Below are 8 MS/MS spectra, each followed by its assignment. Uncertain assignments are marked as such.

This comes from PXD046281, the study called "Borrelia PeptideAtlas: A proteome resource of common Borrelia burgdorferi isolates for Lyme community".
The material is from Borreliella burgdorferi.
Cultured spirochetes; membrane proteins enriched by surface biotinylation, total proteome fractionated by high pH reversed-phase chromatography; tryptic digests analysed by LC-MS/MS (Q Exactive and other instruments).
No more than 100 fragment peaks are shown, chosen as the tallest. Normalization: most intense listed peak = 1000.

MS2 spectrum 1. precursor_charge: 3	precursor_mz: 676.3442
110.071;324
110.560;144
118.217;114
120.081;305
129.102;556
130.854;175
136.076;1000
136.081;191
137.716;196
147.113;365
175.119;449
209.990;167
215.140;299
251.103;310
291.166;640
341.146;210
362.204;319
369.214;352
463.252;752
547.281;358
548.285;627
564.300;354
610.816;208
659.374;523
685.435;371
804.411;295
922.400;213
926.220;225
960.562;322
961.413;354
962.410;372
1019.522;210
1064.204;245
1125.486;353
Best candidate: no peptide assigned

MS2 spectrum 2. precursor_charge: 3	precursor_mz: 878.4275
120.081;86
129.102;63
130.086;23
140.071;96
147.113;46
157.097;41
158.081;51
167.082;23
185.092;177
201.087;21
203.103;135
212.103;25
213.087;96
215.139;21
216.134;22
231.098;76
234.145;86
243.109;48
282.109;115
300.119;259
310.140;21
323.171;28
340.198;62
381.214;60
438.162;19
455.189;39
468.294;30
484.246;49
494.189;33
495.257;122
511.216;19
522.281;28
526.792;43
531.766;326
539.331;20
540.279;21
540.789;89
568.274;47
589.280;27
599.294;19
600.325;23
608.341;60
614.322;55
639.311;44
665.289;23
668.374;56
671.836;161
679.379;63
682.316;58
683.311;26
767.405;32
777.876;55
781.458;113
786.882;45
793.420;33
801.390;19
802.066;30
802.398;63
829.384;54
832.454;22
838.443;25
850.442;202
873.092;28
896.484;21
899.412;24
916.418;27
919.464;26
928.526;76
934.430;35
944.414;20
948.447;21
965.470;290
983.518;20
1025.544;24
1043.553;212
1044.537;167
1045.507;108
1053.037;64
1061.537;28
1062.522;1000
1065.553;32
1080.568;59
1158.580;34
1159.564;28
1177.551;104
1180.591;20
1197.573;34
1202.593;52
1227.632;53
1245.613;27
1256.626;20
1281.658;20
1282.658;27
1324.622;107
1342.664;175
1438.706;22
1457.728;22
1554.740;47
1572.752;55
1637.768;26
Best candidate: ETPSDPNKKAEIFNPN(+0.98)GNALNFSK (prob. 90%)
Elemental formula: C115H177N31O40; Theoretical neutral mass: 2632.2769 Da; Residues the ladder does not order: E1-T2, P3-E11, I12-F13
Matched peaks: 120.081 = immonium F, 129.102 = y1-H2O, 130.086 = y1-NH3, 147.113 = y1, 157.097 = internal PS-CO, 167.082 = internal PS-H2O, 185.092 = internal PS, 201.087 = internal AE, 203.103 = a2, 212.103 = internal PN, 213.087 = b2-H2O, 216.134 = y2-H2O, 231.098 = b2, 234.145 = y2, 243.109 = internal GNA, 282.109 = internal PSD-H2O, 300.119 = internal PSD, 310.140 = b3-H2O, 340.198 = internal PNK, 381.214 = y3, 455.189 = internal PN(+0.98)GNA, 468.294 = internal PNKK, 495.257 = y4, 511.216 = internal PSDPN, 531.766 = y10 2+, 539.331 = internal PNKKA, 568.274 = internal PN(+0.98)GNAL, 599.294 = b11 2+, 608.341 = y5, 639.311 = internal PSDPNK, 668.374 = internal PNKKAE, 679.379 = y6, 777.876 = b14-NH3 2+, 793.420 = y7, 850.442 = y8, 948.447 = y9-NH3, 965.470 = y9, 1062.522 = y10, 1197.573 = b11, 1457.728 = b13, 1554.740 = b14-NH3

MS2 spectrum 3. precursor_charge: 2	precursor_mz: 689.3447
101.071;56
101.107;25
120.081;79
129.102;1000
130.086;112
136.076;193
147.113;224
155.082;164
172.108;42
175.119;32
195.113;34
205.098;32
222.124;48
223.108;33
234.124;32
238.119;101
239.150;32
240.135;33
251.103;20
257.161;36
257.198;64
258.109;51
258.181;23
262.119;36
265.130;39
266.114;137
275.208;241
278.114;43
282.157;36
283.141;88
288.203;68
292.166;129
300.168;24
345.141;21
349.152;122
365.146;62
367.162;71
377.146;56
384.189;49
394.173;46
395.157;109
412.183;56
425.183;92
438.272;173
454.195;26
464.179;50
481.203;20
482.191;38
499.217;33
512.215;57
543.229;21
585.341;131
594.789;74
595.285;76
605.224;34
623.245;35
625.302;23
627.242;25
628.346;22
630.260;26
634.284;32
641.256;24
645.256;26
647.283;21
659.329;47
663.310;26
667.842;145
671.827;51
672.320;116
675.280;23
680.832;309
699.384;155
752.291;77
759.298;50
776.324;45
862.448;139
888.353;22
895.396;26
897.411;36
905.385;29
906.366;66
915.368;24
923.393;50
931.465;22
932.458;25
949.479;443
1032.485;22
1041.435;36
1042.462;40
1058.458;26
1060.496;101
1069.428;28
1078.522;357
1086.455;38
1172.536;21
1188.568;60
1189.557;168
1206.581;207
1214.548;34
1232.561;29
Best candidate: no reliable match

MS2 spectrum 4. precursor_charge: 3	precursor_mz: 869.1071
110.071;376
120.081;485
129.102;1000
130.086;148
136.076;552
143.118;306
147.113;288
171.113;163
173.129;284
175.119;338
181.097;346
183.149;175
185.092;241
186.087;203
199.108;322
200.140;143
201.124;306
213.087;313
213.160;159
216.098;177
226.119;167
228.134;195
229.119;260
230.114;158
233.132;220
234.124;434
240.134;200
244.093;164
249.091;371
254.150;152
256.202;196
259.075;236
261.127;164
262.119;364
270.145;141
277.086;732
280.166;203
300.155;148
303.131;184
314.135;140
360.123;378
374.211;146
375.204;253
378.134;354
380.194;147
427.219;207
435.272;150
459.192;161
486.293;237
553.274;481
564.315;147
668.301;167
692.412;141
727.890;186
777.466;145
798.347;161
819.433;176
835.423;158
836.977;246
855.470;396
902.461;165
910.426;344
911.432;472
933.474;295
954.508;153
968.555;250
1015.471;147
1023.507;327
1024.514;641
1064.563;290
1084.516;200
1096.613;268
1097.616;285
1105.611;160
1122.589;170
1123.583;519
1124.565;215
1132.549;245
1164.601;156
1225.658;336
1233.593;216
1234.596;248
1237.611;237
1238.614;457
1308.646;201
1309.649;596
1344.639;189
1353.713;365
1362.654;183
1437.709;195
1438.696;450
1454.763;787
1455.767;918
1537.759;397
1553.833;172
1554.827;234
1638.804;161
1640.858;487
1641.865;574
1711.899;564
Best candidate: none found

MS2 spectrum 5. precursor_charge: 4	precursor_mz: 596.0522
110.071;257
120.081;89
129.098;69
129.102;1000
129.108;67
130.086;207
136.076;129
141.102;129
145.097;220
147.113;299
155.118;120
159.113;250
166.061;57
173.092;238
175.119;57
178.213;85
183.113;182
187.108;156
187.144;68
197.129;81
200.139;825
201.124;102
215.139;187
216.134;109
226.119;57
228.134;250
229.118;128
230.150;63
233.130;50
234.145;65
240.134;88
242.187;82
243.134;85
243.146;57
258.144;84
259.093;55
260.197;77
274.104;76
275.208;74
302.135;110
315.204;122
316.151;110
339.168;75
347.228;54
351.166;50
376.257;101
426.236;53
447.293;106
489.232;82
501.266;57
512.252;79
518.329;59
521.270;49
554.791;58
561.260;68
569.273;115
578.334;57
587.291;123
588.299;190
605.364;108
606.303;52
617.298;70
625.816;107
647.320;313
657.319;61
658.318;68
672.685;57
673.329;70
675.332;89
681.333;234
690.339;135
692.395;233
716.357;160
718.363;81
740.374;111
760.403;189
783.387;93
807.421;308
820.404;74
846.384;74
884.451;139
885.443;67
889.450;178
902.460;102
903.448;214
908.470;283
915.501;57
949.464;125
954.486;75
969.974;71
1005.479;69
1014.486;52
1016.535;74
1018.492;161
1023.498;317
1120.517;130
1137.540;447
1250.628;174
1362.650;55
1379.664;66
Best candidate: NISKSGEVSVELNDTDSSAATKK with an M+1 precursor (prob. 90%)
Elemental formula: C97H166N28O41; Theoretical neutral mass: 2379.1765 Da; Residues the ladder does not order: N1-I2, S3-E7
Matched peaks: 129.102 = y1-H2O, 130.086 = y1-NH3, 145.097 = internal AT-CO, 147.113 = y1, 159.113 = internal VS-CO, 173.092 = internal AT, 183.113 = internal IS-H2O, 187.108 = internal VS, 200.139 = a2, 201.124 = internal IS, 215.139 = internal EL-CO, 216.134 = internal SK, 228.134 = b2, 229.118 = internal EV, 230.150 = internal TK, 243.134 = internal EL, 274.104 = internal SGE, 275.208 = y2, 316.151 = internal EVS, 376.257 = y3, 426.236 = b4-NH3, 447.293 = y4, 501.266 = b10 2+, 512.252 = y10 2+, 518.329 = y5, 569.273 = y11 2+, 605.364 = y6, 617.298 = y12-NH3 2+, 625.816 = y12 2+, 681.333 = y13-H2O 2+, 690.339 = y13 2+, 692.395 = y7, 716.357 = b7, 718.363 = y21 3+, 783.387 = y15 2+, 807.421 = y8, 884.451 = b9-H2O, 885.443 = b9-H2O iso1, 902.460 = b9, 908.470 = y9, 1005.479 = y10-H2O, 1023.498 = y10, 1120.517 = y11-NH3, 1137.540 = y11, 1250.628 = y12, 1362.650 = y13-NH3, 1379.664 = y13

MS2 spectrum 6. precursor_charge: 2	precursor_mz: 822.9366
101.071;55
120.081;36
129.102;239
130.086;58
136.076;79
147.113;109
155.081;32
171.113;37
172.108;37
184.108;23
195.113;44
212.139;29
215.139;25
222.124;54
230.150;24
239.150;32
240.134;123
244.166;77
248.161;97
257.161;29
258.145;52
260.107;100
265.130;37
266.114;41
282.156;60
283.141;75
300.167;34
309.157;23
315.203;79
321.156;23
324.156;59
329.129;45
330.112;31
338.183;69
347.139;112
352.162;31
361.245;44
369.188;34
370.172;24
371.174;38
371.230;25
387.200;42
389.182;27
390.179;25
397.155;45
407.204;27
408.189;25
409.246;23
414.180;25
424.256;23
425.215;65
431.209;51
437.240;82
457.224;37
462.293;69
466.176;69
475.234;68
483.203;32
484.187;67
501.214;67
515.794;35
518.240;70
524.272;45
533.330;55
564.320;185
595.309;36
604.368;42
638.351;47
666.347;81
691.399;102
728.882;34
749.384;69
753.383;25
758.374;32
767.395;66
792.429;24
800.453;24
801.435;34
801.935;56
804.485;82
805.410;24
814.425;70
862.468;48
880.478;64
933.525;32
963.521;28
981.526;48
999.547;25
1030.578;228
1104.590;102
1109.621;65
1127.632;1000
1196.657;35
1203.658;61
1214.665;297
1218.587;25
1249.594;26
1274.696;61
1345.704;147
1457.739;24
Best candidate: not identified

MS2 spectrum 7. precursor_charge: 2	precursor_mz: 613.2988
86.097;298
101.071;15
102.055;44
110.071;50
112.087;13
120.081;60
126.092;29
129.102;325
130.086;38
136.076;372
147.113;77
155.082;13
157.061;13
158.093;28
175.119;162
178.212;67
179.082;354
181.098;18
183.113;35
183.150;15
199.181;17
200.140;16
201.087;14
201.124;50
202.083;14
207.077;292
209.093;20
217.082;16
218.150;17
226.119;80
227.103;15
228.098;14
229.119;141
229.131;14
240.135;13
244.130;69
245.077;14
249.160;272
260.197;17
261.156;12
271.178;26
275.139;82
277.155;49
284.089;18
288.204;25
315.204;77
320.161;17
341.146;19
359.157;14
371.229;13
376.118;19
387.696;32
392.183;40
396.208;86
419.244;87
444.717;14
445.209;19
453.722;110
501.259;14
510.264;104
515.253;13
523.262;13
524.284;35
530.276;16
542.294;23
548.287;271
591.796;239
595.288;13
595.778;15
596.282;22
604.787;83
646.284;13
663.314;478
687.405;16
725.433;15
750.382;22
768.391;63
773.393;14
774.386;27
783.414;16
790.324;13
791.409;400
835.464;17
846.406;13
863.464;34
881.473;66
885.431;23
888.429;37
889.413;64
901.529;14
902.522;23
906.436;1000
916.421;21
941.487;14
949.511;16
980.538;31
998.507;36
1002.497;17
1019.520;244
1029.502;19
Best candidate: (+42.01)-YIDKDEMLR with an M+1 precursor (prob. 99%)
Elemental formula: C53H85N13O18S; Theoretical neutral mass: 1223.5856 Da; Residues the ladder does not order: none
Matched peaks: 86.097 = immonium L/I, 102.055 = immonium E, 112.087 = immonium R-NH3, 136.076 = immonium Y, 158.093 = y1-NH3, 175.119 = y1, 201.124 = internal ID-CO, 217.082 = internal DE-CO, 229.119 = internal ID, 244.130 = internal DK, 245.077 = internal DE, 271.178 = y2-NH3, 288.204 = y2, 359.157 = internal DKD, 376.118 = internal DEM, 387.696 = y6-NH3 2+, 396.208 = y6 2+, 419.244 = y3, 444.717 = y7-H2O 2+, 445.209 = y7-NH3 2+, 453.722 = y7 2+, 501.259 = y8-H2O 2+, 510.264 = y8 2+, 530.276 = y4-H2O, 548.287 = y4, 646.284 = y5-NH3, 663.314 = y5, 773.393 = y6-H2O, 774.386 = y6-NH3, 791.409 = y6, 888.429 = y7-H2O, 889.413 = y7-NH3, 906.436 = y7, 1002.497 = y8-NH3, 1019.520 = y8

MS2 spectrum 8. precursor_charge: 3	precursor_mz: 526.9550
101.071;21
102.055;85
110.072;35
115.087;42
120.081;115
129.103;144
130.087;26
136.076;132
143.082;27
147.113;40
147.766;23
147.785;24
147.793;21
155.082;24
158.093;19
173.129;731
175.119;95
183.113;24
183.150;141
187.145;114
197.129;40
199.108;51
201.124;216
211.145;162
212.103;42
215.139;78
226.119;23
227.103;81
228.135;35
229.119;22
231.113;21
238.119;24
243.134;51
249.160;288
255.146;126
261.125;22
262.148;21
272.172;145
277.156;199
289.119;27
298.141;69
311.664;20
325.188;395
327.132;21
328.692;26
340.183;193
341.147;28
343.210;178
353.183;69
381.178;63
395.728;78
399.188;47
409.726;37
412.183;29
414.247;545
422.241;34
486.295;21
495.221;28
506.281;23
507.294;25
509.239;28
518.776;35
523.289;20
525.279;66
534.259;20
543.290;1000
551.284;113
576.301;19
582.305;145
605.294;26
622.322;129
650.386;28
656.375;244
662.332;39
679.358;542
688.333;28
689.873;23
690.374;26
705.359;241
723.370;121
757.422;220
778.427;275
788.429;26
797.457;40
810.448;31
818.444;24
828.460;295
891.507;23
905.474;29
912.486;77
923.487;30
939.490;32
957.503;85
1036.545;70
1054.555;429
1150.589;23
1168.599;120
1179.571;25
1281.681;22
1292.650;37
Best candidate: SLPLNPQ(+0.98)ATIEAAPR (prob. 95%)
Elemental formula: C69H115N19O23; Theoretical neutral mass: 1577.8413 Da; Residues the ladder does not order: S1-L2
Matched peaks: 102.055 = immonium E, 115.087 = internal AA-CO, 143.082 = internal AA, 158.093 = y1-NH3, 173.129 = a2, 175.119 = y1, 183.113 = b2-H2O, 183.150 = internal LP-CO, 187.145 = internal TI-CO, 197.129 = internal TI-H2O, 199.108 = internal PQ(+0.98)-CO, 201.124 = b2, 211.145 = internal LP, 212.103 = internal NP, 215.139 = internal TI, 227.103 = internal PQ(+0.98), 228.135 = internal LN, 243.134 = internal IE, 255.146 = y2-NH3, 272.172 = y2, 298.141 = internal PQ(+0.98)A, 325.188 = internal PLN, 328.692 = y6 2+, 341.147 = internal NPQ(+0.98), 343.210 = y3, 399.188 = internal PQ(+0.98)AT, 412.183 = internal NPQ(+0.98)A, 414.247 = y4, 422.241 = internal PLNP, 507.294 = b5-H2O, 518.776 = y10-H2O 2+, 525.279 = y5-H2O, 543.290 = y5, 551.284 = internal PLNPQ(+0.98), 622.322 = internal PLNPQ(+0.98)A, 656.375 = y6, 689.873 = y13 2+, 690.374 = y13 2+ iso1, 757.422 = y7, 810.448 = y8-H2O, 828.460 = y8, 905.474 = b9-H2O, 923.487 = b9, 939.490 = y9-H2O, 957.503 = y9, 1054.555 = y10, 1150.589 = y11-H2O, 1168.599 = y11, 1281.681 = y12